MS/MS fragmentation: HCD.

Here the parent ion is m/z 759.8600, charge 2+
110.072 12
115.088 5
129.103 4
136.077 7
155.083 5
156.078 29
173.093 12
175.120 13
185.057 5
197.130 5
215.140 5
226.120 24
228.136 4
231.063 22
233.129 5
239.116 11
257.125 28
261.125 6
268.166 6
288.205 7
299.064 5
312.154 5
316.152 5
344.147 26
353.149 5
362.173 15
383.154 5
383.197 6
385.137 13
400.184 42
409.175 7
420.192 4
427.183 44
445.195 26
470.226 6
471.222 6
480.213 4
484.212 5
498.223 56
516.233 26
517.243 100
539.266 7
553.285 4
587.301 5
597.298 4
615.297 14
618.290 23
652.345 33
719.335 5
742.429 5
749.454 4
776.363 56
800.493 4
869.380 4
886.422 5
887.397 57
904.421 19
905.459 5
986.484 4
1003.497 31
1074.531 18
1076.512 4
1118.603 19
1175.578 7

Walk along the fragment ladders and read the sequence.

Precursor record: m/z 759.8600 | charge 2+ | neutral mass 1517.705 Da.

y series, read from the C-terminus, starting from water plus a proton (19.018):
y1 156.078: +137.060 = H
y2 257.125: +101.047 = T
y3 420.192: +163.067 = Y
y4 517.243: +97.051 = P
y5 618.290: +101.047 = T
y6 719.335: +101.045 = T
y7 776.363: +57.028 = G
y8 904.421: +128.058 = Q
y9 1003.497: +99.076 = V
y10 1074.531: +71.034 = A
y11 1175.578: +101.047 = T
Remainder from the last y ion to MH+: 343.13 = a gap (residues unknown)

Reading from the N-terminal end, the b series starts at a proton (1.007):
b2 231.063: +230.056 = a gap consistent with D + D
b3 344.147: +113.084 = L/I
b4 445.195: +101.048 = T
b5 516.233: +71.038 = A
b6 615.297: +99.064 = V

Partial sequence: (230.056 Da)LTAVQGTTPYTH. L = Leu or Ile.

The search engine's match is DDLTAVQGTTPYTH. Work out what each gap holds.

Gap 230.056 -> DD (230.054)
Peptide mass: 1517.700 Da (calculated).

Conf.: 99%
Ion assignments:
156.078: y1
257.125: y2
420.192: y3
517.243: y4
618.290: y5
719.335: y6
776.363: y7
904.421: y8
1003.497: y9
1074.531: y10
1175.578: y11
231.063: b2
344.147: b3
445.195: b4
516.233: b5
615.297: b6
239.116: y2-H2O
887.397: y8-NH3
427.183: b4-H2O
498.223: b5-H2O
597.298: b6-H2O
316.152: a3
155.083: TA-H2O internal
173.093: TA internal
197.130: LT-H2O internal
215.140: LT internal
228.136: VQ internal
233.129: PY-CO internal
261.125: PY internal
362.173: TPY internal
110.072: Imm-H
136.077: Imm-Y